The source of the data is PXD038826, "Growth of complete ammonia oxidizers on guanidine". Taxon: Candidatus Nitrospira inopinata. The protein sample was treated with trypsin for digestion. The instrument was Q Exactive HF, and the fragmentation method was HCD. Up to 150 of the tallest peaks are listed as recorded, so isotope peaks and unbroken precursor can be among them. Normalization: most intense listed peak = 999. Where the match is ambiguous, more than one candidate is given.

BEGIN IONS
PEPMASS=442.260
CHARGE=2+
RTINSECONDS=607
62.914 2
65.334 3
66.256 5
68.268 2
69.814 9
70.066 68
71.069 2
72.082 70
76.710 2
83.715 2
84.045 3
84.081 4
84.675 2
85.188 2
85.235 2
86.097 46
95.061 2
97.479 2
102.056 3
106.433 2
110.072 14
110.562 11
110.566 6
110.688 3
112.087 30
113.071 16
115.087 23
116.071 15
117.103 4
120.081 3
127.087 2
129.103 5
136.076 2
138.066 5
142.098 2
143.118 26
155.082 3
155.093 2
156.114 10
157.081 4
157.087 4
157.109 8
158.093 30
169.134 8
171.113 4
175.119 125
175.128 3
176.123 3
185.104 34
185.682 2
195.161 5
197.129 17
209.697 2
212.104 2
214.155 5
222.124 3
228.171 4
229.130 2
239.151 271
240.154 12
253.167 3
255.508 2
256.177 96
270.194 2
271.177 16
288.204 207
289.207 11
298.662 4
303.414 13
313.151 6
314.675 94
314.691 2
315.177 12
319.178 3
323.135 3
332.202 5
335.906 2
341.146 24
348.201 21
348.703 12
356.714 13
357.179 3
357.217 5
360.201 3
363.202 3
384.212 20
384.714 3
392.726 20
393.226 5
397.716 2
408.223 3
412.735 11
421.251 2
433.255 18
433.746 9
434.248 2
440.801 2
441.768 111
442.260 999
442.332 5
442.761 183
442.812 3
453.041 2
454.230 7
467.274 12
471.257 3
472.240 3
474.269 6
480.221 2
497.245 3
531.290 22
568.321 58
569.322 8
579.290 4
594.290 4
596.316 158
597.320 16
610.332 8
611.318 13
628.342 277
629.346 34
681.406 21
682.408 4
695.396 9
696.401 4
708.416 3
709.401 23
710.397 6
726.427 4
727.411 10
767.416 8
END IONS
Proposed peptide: VRPGGELR
Estimated probability: 99%
Alternatives: none found
PTMs: none
Elemental formula: C37H66N14O11
Bonds covered: 7 of 7
Protein match: Multicopper oxidase (NITINOP_1014, A0A0S4KPR2)
Position in protein: 2153-2160
Protein's organism: Candidatus Nitrospira
Residues whose order the peaks leave open: none
Peak labels: 70.066: immonium P, 71.069: immonium P isotope, 72.082: immonium V, 84.045: immonium E-H2O, 86.097: immonium L/I, 102.056: immonium E, 112.087: immonium R-NH3, 127.087: PG-CO internal, 155.082: PG internal, 157.109: y1-H2O, 158.093: y1-NH3, 175.119: y1, 176.123: y1 isotope, 212.104: PGG internal, 239.151: b2-NH3, 240.154: b2-NH3 isotope, 256.177: b2, 270.194: y2-H2O, 271.177: y2-NH3, 288.204: y2, 289.207: y2 isotope, 298.662: b6²⁺, 314.675: y6²⁺, 315.177: y6²⁺ isotope, 341.146: PGGE internal, 357.179: GGEL internal, 384.212: y7-NH3²⁺, 384.714: y7-NH3²⁺ isotope, 392.726: y7²⁺, 393.226: y7²⁺ isotope, 433.255: precursor-H2O²⁺, 433.746: precursor-NH3²⁺, 434.248: precursor-NH3²⁺ isotope, 442.260: precursor²⁺, 442.761: precursor²⁺ isotope, 454.230: PGGEL internal, 467.274: b5, 474.269: y4, 531.290: y5, 568.321: a6, 569.322: a6 isotope, 579.290: b6-NH3, 596.316: b6, 597.320: b6 isotope, 610.332: y6-H2O, 611.318: y6-NH3, 628.342: y6, 629.346: y6 isotope, 681.406: a7, 682.408: a7 isotope, 709.401: b7, 767.416: y7-NH3